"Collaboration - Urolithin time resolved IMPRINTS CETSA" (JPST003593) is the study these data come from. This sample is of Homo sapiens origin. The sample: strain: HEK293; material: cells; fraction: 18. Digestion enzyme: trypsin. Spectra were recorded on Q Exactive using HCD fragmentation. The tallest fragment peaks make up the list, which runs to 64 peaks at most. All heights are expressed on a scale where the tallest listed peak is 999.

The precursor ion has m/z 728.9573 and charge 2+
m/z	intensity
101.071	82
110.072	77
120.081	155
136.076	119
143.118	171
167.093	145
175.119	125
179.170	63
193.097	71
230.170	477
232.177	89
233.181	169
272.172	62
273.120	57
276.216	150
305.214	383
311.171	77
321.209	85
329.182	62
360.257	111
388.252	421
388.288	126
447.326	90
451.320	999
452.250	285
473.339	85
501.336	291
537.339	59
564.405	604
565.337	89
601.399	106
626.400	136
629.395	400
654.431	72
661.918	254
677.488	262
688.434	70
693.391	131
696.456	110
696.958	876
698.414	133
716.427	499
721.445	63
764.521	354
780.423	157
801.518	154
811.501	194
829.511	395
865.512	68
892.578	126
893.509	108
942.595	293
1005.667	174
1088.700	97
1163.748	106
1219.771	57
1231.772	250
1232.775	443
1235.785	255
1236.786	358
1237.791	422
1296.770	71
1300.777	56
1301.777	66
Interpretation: [TMTpro]-M[Oxidation]LQSLLK[TMTpro], 0.95
Modifications: a TMTpro tag on the N-terminus, oxidation on M1 and a TMTpro tag on K7; Formula: C53[13C]14H119N11[15N]4O17S; Share of listed intensity explained: 52%; Neutral mass: 1455.900 Da; Residues the ladder does not order: none
What each peak is: 451.32 (y1); 696.96 (parent-CH4SO²⁺); 564.41 (y2); 716.43 (b4-CH4SO); 629.40 (b3-CH4SO); 829.51 (b5-CH4SO); 305.21 (whole tag); 764.52 (y4); 942.60 (b6-CH4SO); 501.34 (b2-CH4SO); 452.25 (b1); 677.49 (y3); 1005.67 (y6); 780.42 (b4); 693.39 (b3); 892.58 (y5); 893.51 (b5); 565.34 (b2); 101.07 (imm(Q)); 311.17 (LQS-H2O internal); 865.51 (a5); 329.18 (LQS internal); 537.34 (a2)